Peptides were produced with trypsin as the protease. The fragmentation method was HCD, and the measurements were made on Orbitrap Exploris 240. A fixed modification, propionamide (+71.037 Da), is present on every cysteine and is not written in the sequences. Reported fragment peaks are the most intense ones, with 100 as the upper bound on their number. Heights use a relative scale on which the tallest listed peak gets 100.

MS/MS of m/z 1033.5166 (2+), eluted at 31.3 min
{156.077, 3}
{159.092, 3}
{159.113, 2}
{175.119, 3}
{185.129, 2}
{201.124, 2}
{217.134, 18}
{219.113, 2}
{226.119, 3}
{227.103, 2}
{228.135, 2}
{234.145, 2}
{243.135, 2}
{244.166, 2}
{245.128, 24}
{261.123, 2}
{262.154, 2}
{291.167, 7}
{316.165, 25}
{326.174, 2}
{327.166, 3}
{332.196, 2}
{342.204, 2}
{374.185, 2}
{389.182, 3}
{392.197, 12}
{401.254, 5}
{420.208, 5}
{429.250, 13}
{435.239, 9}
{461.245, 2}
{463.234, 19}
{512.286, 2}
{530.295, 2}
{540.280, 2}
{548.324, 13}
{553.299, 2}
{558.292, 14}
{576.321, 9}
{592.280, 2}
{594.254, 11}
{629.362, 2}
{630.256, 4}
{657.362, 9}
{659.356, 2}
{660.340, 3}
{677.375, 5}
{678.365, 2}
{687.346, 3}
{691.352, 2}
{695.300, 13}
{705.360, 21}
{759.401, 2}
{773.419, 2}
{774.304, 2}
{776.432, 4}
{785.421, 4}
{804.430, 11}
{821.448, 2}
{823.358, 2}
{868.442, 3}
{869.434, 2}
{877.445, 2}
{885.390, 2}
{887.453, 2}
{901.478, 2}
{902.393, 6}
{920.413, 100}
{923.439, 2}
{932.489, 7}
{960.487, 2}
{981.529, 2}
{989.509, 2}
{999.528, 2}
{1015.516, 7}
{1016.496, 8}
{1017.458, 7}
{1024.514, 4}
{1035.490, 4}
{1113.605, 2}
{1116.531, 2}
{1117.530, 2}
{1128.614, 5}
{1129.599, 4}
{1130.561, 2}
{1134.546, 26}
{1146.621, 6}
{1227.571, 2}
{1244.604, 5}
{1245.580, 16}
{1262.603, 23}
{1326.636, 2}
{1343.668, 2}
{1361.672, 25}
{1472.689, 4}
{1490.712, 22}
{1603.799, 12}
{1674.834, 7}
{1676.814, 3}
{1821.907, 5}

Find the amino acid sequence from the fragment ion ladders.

The precursor has m/z 1033.5166 and charge 2+, which gives a neutral mass of 2065.019 Da.

y series, C-terminal end first, starting from the mass of water plus a proton (19.018):
y2 234.145: +215.127 = a gap consistent with K + S
y3 291.167: +57.022 = G
y4 420.208: +129.041 = E
y5 594.254: +174.046 = C(+71.04)
y6 695.300: +101.046 = T
y7 823.358: +128.058 = Q
y8 920.413: +97.055 = P
y10 1134.546: +214.133 = a gap consistent with L/I + T
y11 1262.603: +128.057 = Q
y12 1361.672: +99.069 = V
y13 1490.712: +129.040 = E
y14 1603.799: +113.087 = L/I
y15 1674.834: +71.035 = A
y16 1821.907: +147.073 = F
Beyond the last y ion, up to the whole peptide (MH+): 244.12 = a gap consistent with F + P, or L/I + M

b ladder, starting at 1.007 for a proton, read from the N-terminus:
b2 245.128: +244.121 = a gap consistent with F + P, or L/I + M
b3 392.197: +147.069 = F
b4 463.234: +71.037 = A
b5 576.321: +113.087 = L/I
b6 705.360: +129.039 = E
b7 804.430: +99.070 = V
b8 932.489: +128.059 = Q
b10 1146.621: +214.132 = a gap consistent with L/I + T

The steps fix [244.121]FALEVQ[214.132]PQTCEG[215.127], where a mass stands for residues that they leave open. L stands for leucine or isoleucine, which have the same mass.

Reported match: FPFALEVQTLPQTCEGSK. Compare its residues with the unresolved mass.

244.121: FP, 244.121 by calculation
214.132: TL, 214.132 by calculation
215.127: SK, 215.127 by calculation
Total: 2065.019 Da calculated, 2065.019 Da from the precursor.

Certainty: 0.99
Fragment matches:
  234.15 y2
  291.17 y3
  420.21 y4
  594.25 y5
  695.30 y6
  823.36 y7
  920.41 y8
  1134.55 y10
  1262.60 y11
  1361.67 y12
  1490.71 y13
  1603.80 y14
  1674.83 y15
  1821.91 y16
  245.13 b2
  392.20 b3
  463.23 b4
  576.32 b5
  705.36 b6
  804.43 b7
  932.49 b8
  1146.62 b10
  1116.53 y10-H2O
  1244.60 y11-H2O
  1245.58 y11-NH3
  1343.67 y12-H2O
  374.19 b3-H2O
  687.35 b6-H2O
  1015.52 b9-H2O
  1128.61 b10-H2O
  1129.60 b10-NH3
  217.13 a2
  435.24 a4
  548.32 a5
  776.43 a7
  1024.51 parent-H2O²⁺
  185.13 internal-AL
  219.11 internal-FA
  226.12 internal-PQ
  228.14 internal-VQ
  243.14 internal-LE
  316.17 internal-PFA
  327.17 internal-PQT
  332.20 internal-FAL
  342.20 internal-LEV
  429.25 internal-PFAL
  558.29 internal-PFALE
  630.26 internal-PQTCE
  657.36 internal-PFALEV
  1117.53 y10-H2O isotope